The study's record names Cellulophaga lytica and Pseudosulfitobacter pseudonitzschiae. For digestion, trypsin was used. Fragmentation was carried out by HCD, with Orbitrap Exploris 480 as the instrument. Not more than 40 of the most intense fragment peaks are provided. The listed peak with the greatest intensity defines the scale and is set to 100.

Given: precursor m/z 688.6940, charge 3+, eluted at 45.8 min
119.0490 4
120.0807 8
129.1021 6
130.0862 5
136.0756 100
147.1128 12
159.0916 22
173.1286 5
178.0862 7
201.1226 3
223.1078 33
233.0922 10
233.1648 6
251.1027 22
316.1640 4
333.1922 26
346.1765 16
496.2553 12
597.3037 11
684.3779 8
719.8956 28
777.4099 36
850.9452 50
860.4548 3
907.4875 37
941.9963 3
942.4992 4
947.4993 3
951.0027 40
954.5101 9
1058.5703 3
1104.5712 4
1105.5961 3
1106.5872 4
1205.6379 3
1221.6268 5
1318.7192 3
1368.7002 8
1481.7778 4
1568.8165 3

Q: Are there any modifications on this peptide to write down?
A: No.

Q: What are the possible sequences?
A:
1. YSLFDAGTRVPFITYWK | 99%

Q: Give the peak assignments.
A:
immonium Y 136.0756
y14²⁺ 850.9452
y16²⁺ 951.0027
y15²⁺ 907.4875
y13²⁺ 777.4099
a2 223.1078
y12²⁺ 719.8956
y2 333.1922
b2 251.1027
immonium W 159.0916
b3-H2O 346.1765
y3 496.2553
y1 147.1128
y4 597.3037
b2-H2O 233.0922
y7 954.5101
y11²⁺ 684.3779
immonium F 120.0807
y1-H2O 129.1021
int(SL-CO) 173.1286
y1-NH3 130.0862
y16-H2O²⁺ isotope 942.4992
y2-NH3 316.1640
y16-H2O²⁺ 941.9963
b14 1568.8165
int(SL) 201.1226

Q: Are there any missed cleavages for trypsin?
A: n = 1; after R9.

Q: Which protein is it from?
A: Cerebroside-sulfatase (Celly_0426, F0R9D9, Cellulophaga lytica), residues 376 to 392.

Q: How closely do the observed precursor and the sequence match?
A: The deviation from the calculated m/z of 688.6912 is +4.1 ppm.